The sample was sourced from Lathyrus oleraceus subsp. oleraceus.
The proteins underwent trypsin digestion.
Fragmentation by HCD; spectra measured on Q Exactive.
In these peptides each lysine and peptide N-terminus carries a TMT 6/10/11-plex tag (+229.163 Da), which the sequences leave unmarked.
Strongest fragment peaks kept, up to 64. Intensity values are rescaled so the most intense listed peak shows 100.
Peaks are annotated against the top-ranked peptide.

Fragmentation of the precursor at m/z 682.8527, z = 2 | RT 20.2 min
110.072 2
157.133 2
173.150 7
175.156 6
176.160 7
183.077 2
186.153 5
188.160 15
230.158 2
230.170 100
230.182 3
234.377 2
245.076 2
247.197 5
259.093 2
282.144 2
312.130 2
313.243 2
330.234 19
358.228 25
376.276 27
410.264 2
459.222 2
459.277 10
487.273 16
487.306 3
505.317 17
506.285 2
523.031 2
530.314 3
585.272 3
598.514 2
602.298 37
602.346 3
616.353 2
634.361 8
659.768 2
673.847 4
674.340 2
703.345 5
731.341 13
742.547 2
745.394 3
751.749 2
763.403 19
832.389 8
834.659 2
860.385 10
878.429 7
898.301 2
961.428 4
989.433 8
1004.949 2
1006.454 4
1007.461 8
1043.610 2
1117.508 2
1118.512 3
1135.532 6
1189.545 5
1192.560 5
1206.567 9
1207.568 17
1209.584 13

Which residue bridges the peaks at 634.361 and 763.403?
Gap of 129.042 observed, consistent with residue mass 129.043 for glutamate (E).

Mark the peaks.
y1 +K 376.28
y2 +E 505.32
y3 +E 634.36
y4 +E 763.40
y5 +D 878.43
b1 +Q 358.23
b2 +E 487.27
b3 +D 602.30
b4 +E 731.34
b5 +E 860.39
b6 +E 989.43
y2-18 487.31
y3-18 616.35
y4-18 745.39
b3-17 585.27
a1 330.23
a2 459.28
a4 703.35
a5 832.39
a6 961.43
precursor-18^2 673.85
precursor-17^2 674.34
internal ED 245.08
internal EE 259.09
whole tag 230.17

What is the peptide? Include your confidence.
QEDEEEK 99%

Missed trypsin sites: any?
No.

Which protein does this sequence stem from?
Convicilin (CVCB, P13919, Pisum sativum), residues 99 to 105; it is shared, with other genes numbering 2.